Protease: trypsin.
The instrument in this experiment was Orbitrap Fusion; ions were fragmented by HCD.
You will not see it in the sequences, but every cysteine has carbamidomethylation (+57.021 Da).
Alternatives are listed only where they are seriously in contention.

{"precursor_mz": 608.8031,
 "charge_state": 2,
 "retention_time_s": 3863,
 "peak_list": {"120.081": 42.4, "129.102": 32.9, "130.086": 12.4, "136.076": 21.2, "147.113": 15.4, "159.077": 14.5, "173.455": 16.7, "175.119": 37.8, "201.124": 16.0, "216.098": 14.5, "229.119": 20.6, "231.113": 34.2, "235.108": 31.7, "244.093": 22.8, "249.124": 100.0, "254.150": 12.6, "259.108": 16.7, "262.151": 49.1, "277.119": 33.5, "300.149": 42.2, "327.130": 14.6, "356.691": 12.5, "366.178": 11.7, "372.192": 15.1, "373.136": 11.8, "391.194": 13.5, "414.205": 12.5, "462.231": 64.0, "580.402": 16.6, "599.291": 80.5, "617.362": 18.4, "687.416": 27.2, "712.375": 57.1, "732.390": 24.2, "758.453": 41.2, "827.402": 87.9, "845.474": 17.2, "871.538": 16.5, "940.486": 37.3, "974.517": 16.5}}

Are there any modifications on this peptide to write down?
No modifications to list.

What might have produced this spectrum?
EFIDLHAESR [very strong, 99%]

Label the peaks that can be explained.
175.119,y1
262.151,y2
391.194,y3
462.231,y4
599.291,y5
300.149,y5(2+)
712.375,y6
356.691,y6(2+)
827.402,y7
414.205,y7(2+)
940.486,y8
277.119,b2
259.108,b2-H2O
372.192,b3-H2O
249.124,a2
201.124,internal-ID-CO
229.119,internal-ID
366.178,internal-DLH
120.081,immonium F

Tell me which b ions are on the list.
b2.

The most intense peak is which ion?
The signal at m/z 249.124 is annotated a2: the first 2 residues (EF), charge 1+, minus CO.

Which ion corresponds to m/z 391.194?
At m/z 391.194 the ion is y3, which denotes the last 3 residues (ESR), charge 1+.